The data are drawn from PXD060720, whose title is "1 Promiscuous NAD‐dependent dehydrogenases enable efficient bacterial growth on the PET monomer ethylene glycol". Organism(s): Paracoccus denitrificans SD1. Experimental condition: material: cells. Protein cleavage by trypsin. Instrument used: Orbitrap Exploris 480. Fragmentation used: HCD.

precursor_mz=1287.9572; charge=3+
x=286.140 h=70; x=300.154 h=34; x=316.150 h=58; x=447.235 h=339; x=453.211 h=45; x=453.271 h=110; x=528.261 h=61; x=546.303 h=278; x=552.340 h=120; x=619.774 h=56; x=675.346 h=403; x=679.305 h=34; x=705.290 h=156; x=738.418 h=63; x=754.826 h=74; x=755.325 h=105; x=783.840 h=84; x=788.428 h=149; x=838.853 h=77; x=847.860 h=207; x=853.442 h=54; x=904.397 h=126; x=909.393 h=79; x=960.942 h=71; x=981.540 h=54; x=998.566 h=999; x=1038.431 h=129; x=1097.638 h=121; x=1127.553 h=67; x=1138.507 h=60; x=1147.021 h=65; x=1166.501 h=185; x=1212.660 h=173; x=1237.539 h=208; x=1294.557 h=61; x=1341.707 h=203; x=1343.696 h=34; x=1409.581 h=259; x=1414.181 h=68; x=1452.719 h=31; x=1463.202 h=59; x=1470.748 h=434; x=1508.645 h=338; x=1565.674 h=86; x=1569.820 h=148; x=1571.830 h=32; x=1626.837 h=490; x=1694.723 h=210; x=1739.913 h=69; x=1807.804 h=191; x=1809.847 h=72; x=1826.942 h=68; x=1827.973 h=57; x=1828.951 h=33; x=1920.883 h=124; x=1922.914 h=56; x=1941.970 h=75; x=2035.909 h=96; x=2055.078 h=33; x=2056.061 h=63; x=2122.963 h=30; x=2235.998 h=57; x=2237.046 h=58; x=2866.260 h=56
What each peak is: 447.235 (y3 +WNK); 546.303 (y4 +V); 675.346 (y5 +E); 788.428 (y6 +I); 998.566 (y8 +PL); 1097.638 (y9 +V); 1212.660 (y10 +D); 1341.707 (y11 +E); 1470.748 (y12 +E); 1569.820 (y13 +V); 1626.837 (y14 +G); 1739.913 (y15 +L); 1826.942 (y16 +S); 1941.970 (y17 +D); 2055.078 (y18 +L); 316.150 (b3 +DIS); 453.211 (b4 +H); 679.305 (b6 +PE); 909.393 (b8 +TE); 1038.431 (b9 +E); 1166.501 (b10 +Q); 1237.539 (b11 +A); 1294.557 (b12 +G); 1409.581 (b13 +D); 705.290 (b13++); 1508.645 (b14 +V); 754.826 (b14++); 1565.674 (b15 +G); 1694.723 (b16 +E); 847.860 (b16++); 1807.804 (b17 +I); 904.397 (b17++); 1920.883 (b18 +L); 960.942 (b18++); 2035.909 (b19 +D); 2122.963 (b20 +S); 2235.998 (b21 +L); 1147.021 (b22++ +G); 981.540 (y8-NH3); 1452.719 (y12-H2O); 838.853 (b16-H2O++); 1138.507 (b22-NH3++); 286.140 (internal VGE); 300.154 (internal GEI); 453.271 (internal PLIE); 552.340 (internal PLIEV); 738.418 (internal PLIEVW); 755.325 (b14++ 13C)
Candidates:
1. DISHPETEEQAGDVGEILDSLGVEEDVPLIEVWNK	0.99
Theoretical neutral mass: 3860.8480 Da
Precursor mass error: +0.5 ppm
Share of listed intensity explained: 89%
Cleavages seen: 27 of 34
Protein: GTPase HflX (hflX, A1B9J3)
Residues: 298-332
Organism: Paracoccus denitrificans
Neutral mass: 3860.850 Da